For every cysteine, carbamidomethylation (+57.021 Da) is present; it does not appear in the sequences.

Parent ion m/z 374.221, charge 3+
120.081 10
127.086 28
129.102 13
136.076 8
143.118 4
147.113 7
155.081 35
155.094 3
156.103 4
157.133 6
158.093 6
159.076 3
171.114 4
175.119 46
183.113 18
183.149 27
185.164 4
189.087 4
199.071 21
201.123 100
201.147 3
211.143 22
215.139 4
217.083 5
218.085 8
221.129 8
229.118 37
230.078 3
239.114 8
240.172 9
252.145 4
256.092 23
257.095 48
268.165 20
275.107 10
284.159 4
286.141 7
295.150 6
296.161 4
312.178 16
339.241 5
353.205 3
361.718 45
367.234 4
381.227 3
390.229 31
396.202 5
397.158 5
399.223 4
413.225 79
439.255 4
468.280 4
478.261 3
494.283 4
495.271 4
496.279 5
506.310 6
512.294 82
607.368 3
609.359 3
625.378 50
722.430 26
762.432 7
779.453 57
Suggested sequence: IDLGPLVTHR, secure, 99%
Modifications: none; Formula: C50H85N15O14; Share of listed intensity explained: 76%; Bonds covered: 8 of 9; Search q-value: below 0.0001; From protein: Alcohol dehydrogenase, zinc-binding (adh, Q1LBH2); Species: Cupriavidus metallidurans; Measured neutral mass: 1119.641 Da; Residues the ladder does not order: I1-D2
Peak annotations:
201.12 → a2
512.29 → y4
413.23 → y3
779.45 → y7
625.38 → y5
175.12 → y1
361.72 → y6(2+)
229.12 → b2
155.08 → GP internal
390.23 → y7(2+)
127.09 → GP-CO internal
183.15 → PL-CO internal
722.43 → y6
211.14 → PL internal
268.17 → LGP internal
312.18 → y2
239.11 → TH internal
762.43 → y7-NH3
286.14 → DLG internal
158.09 → y1-NH3
295.15 → y2-NH3
496.28 → b5
396.20 → y3-NH3
494.28 → y4-H2O
143.12 → LG-CO internal
171.11 → LG internal
367.23 → GPLV internal
468.28 → a5
495.27 → y4-NH3
399.22 → b4
381.23 → y7-H2O(2+)
609.36 → b6
353.21 → y6-NH3(2+)
607.37 → y5-H2O
478.26 → b5-H2O

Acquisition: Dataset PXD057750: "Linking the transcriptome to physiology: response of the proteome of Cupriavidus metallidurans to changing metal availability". This one is from Cupriavidus metallidurans CH34. Peptides were generated by digestion with trypsin. Peptides were fragmented with HCD and the spectra were recorded on Orbitrap Exploris 480.